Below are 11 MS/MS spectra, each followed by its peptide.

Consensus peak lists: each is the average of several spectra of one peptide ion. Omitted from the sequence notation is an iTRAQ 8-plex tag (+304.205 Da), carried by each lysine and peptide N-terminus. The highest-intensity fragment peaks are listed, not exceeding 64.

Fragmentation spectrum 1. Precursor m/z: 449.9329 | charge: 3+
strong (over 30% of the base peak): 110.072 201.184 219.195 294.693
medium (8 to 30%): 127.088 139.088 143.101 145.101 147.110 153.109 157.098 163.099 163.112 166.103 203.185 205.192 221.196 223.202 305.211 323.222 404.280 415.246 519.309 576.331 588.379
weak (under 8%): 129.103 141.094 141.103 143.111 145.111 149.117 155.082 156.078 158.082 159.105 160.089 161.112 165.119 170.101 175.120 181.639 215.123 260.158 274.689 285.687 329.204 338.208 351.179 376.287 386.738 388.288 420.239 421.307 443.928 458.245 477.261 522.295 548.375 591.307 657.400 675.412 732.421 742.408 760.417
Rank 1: VDGPSHK
Confidence: 99%
Runners-up: none
Calculated monoisotopic mass: 1346.7768 Da
Assignments:
mz,ion
588.379,y2
294.693,y2++
675.412,y3
338.208,y3++
386.738,y4++
415.246,y5++
404.280,b1
519.309,b2
576.331,b3
760.417,b5
657.400,y3-H2O
329.204,y3-H2O++
742.408,b5-H2O
376.287,a1
732.421,a5
443.928,prec-H2O+++
110.072,imm H
305.211,tag ion

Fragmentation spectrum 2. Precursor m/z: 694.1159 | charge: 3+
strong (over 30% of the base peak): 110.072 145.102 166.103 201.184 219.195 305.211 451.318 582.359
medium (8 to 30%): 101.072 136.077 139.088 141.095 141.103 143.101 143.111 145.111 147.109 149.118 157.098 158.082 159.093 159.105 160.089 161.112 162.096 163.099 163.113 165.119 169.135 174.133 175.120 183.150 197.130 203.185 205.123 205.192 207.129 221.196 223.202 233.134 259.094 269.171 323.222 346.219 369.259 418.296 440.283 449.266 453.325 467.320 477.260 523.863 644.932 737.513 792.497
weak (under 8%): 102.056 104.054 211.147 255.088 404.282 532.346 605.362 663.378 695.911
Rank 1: KPVLLEPIMK
Confidence: 99%
Runners-up: none
Calculated monoisotopic mass: 2079.3258 Da
Assignments:
mz,ion
451.318,y1
582.359,y2
792.497,y4
737.513,b1
369.259,b1++
467.320,b3++
523.863,b4++
644.932,b6++
102.056,imm E
104.054,imm M
305.211,tag ion

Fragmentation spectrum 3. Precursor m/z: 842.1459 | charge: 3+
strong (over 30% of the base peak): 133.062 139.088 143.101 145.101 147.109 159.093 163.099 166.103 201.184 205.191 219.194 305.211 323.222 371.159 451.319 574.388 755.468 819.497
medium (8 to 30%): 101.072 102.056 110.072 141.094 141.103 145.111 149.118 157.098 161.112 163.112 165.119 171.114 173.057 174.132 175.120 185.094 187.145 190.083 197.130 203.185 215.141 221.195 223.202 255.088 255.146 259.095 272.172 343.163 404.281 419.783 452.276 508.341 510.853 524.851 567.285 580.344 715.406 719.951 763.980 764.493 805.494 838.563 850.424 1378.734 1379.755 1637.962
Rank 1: TKPIVFSGAQPSGELTIGN
Confidence: 90%
Runners-up: none
Calculated monoisotopic mass: 2523.4158 Da
Assignments:
mz,ion
133.062,y1
190.083,y2
838.563,b2
419.783,b2++
524.851,b4++
574.388,b5++
719.951,b8++
755.468,b9++
1637.962,b10
819.497,b10++
173.057,y2-NH3
371.159,PSGE internal
101.072,imm Q
102.056,imm E
305.211,tag ion

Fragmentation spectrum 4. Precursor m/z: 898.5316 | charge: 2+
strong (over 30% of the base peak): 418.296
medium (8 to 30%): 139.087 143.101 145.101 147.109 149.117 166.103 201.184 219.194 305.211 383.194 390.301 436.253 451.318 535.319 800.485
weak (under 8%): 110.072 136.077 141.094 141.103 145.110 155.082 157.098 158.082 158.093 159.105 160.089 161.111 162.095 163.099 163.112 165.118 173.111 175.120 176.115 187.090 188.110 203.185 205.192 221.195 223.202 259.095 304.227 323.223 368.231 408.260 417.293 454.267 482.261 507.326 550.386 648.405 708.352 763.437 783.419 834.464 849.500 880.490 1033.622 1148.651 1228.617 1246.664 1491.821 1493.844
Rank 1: MVIN[+0.9840]ALNANVK
Confidence: 99%
Runners-up: none
Calculated monoisotopic mass: 1795.0487 Da
Assignments:
mz,ion
451.318,y1
550.386,y2
849.500,y5
1033.622,y7
1148.651,y8
436.253,b1
535.319,b2
648.405,b3
763.437,b4
834.464,b5
1246.664,b9
408.260,a1
507.326,a2
305.211,tag ion

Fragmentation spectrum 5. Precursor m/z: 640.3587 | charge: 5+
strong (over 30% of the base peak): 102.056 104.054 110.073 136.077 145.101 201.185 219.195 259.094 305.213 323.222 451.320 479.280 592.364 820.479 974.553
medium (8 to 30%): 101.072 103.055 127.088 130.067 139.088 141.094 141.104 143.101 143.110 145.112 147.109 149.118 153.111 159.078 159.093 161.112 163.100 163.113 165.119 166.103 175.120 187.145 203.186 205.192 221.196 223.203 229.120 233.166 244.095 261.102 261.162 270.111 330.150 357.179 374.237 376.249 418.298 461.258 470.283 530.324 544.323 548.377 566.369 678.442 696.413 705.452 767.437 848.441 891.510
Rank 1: SSILDATIFLADKNDFAAMNK
Confidence: 90%
Runners-up: none
Calculated monoisotopic mass: 3196.7570 Da
Assignments:
mz,ion
451.320,y1
696.413,y3
767.437,y4
479.280,b2
592.364,b3
705.452,b4
820.479,b5
891.510,b6
461.258,b2-H2O
974.553,b7-H2O
104.054,imm M
305.213,tag ion

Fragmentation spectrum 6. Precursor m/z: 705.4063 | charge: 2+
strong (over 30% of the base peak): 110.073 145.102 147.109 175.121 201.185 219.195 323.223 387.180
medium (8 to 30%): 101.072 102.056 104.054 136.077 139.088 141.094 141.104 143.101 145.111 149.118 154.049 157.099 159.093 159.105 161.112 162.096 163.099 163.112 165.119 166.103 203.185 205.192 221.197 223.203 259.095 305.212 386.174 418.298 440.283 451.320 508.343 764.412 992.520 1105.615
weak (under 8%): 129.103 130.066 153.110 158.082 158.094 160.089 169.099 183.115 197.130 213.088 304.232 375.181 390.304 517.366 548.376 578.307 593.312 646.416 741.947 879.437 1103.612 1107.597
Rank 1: LIDFNGGTLR
Confidence: 90%
Runners-up: none
Calculated monoisotopic mass: 1408.7981 Da
Assignments:
mz,ion
175.121,y1
764.412,y7
879.437,y8
992.520,y9
418.298,b1
646.416,b3
158.094,y1-NH3
390.304,a1
305.212,tag ion

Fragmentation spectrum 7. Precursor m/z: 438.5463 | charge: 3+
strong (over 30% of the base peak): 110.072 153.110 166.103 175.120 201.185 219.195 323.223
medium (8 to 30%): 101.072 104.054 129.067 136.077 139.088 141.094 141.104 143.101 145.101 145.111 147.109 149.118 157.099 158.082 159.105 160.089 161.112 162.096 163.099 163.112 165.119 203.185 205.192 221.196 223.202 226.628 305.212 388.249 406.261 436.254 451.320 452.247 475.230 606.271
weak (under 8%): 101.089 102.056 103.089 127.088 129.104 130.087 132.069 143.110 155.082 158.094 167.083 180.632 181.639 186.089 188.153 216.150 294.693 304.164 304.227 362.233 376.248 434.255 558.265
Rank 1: M[+15.9949]AGQMGNER
Confidence: 85%
Runners-up: another sequence or form 15%
Calculated monoisotopic mass: 1312.6171 Da
Assignments:
mz,ion
175.120,y1
304.164,y2
475.230,y4
606.271,y5
452.247,b1
158.094,y1-NH3
101.072,imm Q
102.056,imm E
104.054,imm M
305.212,tag ion

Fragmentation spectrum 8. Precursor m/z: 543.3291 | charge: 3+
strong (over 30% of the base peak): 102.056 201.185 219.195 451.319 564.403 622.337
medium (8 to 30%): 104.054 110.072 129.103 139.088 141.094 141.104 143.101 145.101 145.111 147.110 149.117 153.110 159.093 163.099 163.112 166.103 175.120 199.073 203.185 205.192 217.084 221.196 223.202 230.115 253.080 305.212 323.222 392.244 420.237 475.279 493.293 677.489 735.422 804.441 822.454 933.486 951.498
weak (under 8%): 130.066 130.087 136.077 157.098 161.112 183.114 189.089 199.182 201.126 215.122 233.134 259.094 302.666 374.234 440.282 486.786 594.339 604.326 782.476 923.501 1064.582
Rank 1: STEISELIK
Confidence: 99%
Runners-up: none
Calculated monoisotopic mass: 1626.9654 Da
Assignments:
mz,ion
451.319,y1
564.403,y2
677.489,y3
392.244,b1
493.293,b2
622.337,b3
735.422,b4
822.454,b5
951.498,b6
1064.582,b7
475.279,b2-H2O
604.326,b3-H2O
804.441,b5-H2O
933.486,b6-H2O
594.339,a3
923.501,a6
102.056,imm E
305.212,tag ion

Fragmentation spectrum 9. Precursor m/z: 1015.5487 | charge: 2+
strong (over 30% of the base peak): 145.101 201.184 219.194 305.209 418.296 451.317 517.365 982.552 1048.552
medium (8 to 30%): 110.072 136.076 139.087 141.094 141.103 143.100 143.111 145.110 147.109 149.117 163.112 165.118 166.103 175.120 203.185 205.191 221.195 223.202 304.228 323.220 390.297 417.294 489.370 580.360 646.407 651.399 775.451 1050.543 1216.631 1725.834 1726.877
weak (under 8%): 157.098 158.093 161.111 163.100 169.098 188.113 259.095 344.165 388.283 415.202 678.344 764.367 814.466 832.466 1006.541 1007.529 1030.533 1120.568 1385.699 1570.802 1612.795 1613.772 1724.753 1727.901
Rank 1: LVEEGTDPAYAEK
Confidence: 99%
Runners-up: none
Calculated monoisotopic mass: 2029.0829 Da
Assignments:
mz,ion
451.317,y1
580.360,y2
651.399,y3
814.466,y4
982.552,y6
1612.795,y12
418.296,b1
517.365,b2
646.407,b3
775.451,b4
832.466,b5
1048.552,b7
1216.631,b9
1030.533,b7-H2O
390.297,a1
489.370,a2
1006.541,prec-H2O++
141.103,PA-CO internal
169.098,PA internal
259.095,EE internal
136.076,imm Y
305.209,tag ion
1613.772,y12 13C

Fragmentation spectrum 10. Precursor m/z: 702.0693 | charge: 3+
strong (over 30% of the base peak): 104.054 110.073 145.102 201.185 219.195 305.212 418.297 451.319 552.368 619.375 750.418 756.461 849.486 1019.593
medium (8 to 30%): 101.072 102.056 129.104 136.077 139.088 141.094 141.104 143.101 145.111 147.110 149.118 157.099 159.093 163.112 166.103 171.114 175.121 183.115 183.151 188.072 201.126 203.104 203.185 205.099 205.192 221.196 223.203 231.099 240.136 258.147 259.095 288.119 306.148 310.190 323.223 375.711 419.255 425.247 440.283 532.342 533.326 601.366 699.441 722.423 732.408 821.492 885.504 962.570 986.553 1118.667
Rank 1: LNSMVIGVTEGFTK
Confidence: 99%
Runners-up: none
Calculated monoisotopic mass: 2103.1859 Da
Assignments:
mz,ion
451.319,y1
552.368,y2
699.441,y3
756.461,y4
885.504,y5
986.553,y6
418.297,b1
532.342,b2
619.375,b3
750.418,b4
849.486,b5
962.570,b6
1019.593,b7
1118.667,b8
601.366,b3-H2O
732.408,b4-H2O
722.423,a4
821.492,a5
129.104,GV-CO internal
157.099,GV internal
171.114,IG internal
183.115,VT-H2O internal
201.126,VT internal
203.104,TE-CO internal
205.099,GF internal
231.099,TE internal
240.136,GVT-H2O internal
258.147,GVT internal
288.119,TEG internal
306.148,GFT internal
102.056,imm E
104.054,imm M
305.212,tag ion

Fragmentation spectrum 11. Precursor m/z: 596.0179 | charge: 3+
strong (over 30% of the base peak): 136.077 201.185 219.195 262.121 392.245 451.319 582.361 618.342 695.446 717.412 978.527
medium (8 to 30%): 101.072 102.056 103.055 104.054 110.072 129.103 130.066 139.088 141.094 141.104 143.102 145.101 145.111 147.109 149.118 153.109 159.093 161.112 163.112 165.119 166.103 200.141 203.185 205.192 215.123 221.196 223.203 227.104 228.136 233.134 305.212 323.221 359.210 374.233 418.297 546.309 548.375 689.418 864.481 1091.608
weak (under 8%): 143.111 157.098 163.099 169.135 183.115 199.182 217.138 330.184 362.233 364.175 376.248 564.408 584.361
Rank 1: SPEVFNLIMK
Confidence: 99%
Runners-up: none
Calculated monoisotopic mass: 1785.0320 Da
Assignments:
mz,ion
451.319,y1
582.361,y2
695.446,y3
392.245,b1
618.342,b3
717.412,b4
864.481,b5
978.527,b6
1091.608,b7
689.418,a4
102.056,imm E
104.054,imm M
305.212,tag ion

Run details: Taxon: Escherichia coli. The technique used to fragment the peptides was HCD.